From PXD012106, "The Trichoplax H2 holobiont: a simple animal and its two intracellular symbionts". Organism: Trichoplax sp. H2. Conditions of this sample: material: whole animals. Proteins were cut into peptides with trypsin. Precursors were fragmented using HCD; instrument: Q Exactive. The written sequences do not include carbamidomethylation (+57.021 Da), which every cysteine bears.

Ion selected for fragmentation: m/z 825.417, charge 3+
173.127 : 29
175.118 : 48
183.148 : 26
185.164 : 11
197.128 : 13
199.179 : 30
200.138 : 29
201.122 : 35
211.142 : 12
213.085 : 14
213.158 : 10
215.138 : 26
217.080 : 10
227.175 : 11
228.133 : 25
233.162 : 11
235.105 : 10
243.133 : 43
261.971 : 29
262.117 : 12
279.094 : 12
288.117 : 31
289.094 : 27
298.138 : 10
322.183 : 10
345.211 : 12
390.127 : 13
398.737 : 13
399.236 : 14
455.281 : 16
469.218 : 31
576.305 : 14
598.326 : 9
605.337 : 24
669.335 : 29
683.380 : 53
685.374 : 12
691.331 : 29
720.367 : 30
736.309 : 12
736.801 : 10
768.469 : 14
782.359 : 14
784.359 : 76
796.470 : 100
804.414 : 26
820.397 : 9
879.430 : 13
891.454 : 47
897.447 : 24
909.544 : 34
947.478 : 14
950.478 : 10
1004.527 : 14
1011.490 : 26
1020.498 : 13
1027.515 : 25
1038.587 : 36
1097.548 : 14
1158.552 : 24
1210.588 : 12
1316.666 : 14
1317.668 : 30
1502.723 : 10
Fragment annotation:
y(1)+ 175.118
y(2)+ 322.183
y(3)+ 469.218
y(5)+ 669.335
y(6)+ 784.359
y(7)+ 897.447
y(8)+ 1011.490
y(9)+ 1158.552
b(7)+ 683.380
b(8)+ 796.470
b(8)++ 398.737
b(9)+ 909.544
b(9)++ 455.281
b(10)+ 1038.587
b(12)+ 1316.666
y(5)-CH4SO+ 605.337
y(6)-CH4SO+ 720.367
y(7)-H2O+ 879.430
a(8)+ 768.469
Peptide: VRAPTTGIIEYDFNLDTVM[Oxidation]FR - confident
Calculated monoisotopic mass: 2473.2311 Da | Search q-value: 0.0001 | Protein: Guanine nucleotide-binding protein subunit alpha (TRIADDRAFT_64258, B3S7R3) | Location: 176-196 | Neutral mass: 2473.229 Da